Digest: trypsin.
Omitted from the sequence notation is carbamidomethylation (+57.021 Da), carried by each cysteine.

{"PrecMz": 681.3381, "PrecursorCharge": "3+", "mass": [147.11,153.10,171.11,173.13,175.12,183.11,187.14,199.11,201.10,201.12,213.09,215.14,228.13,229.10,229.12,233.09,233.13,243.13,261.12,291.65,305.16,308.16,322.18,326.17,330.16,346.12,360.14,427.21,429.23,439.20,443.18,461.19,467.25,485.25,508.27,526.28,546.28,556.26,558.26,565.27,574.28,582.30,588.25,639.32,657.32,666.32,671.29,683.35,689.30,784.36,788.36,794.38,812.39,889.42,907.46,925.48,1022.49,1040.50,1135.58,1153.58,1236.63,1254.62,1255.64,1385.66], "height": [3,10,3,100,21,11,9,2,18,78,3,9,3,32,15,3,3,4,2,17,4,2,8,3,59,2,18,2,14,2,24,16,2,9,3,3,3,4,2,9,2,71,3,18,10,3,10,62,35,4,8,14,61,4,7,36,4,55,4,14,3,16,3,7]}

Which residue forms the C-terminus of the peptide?
Residue: arginine (R).

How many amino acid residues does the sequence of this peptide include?
Its length is 17 residues.

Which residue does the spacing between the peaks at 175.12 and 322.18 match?
Difference 147.06, in line with phenylalanine (F) (residue mass 147.07).

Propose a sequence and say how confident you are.
TVEVPMMTLDLETPYFR, probability 99%

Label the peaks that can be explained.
{"internal TP-CO": 171.11, "a2+": 173.13, "y1+": 175.12, "b2-H2O+": 183.11, "internal TL-CO": 187.14, "internal TP": 199.11, "internal PM-CO": 201.10, "b2+": 201.12, "internal TL": 215.14, "internal PM": 229.10, "internal MT": 233.09, "internal PY-CO": 233.13, "y3++": 243.13, "internal PY": 261.12, "y4++": 291.65, "y2-NH3+": 305.16, "internal EVP-H2O": 308.16, "y2+": 322.18, "internal EVP": 326.17, "b3+": 330.16, "internal PMM": 360.14, "b4+": 429.23, "internal PMMT": 461.19, "y3+": 485.25, "b5-H2O+": 508.27, "b5+": 526.28, "y4-NH3+": 565.27, "y4+": 582.30, "b6-H2O+": 639.32, "b6+": 657.32, "y5-NH3+": 666.32, "y5+": 683.35, "internal PMMTLD": 689.30, "b7+": 788.36, "y6-H2O+": 794.38, "y6+": 812.39, "b8+": 889.42, "y7-H2O+": 907.46, "y7+": 925.48, "y8-H2O+": 1022.49, "y8+": 1040.50, "y9-H2O+": 1135.58, "y9+": 1153.58, "y10-H2O+": 1236.63, "y10+": 1254.62, "y11+": 1385.66}

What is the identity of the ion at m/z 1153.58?
m/z 1153.58 is due to y9+, that is, the last 9 residues (LDLETPYFR), charge 1+.

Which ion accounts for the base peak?
The peak at m/z 173.13 comes from a2+, that is, the first 2 residues (TV), charge 1+, minus CO.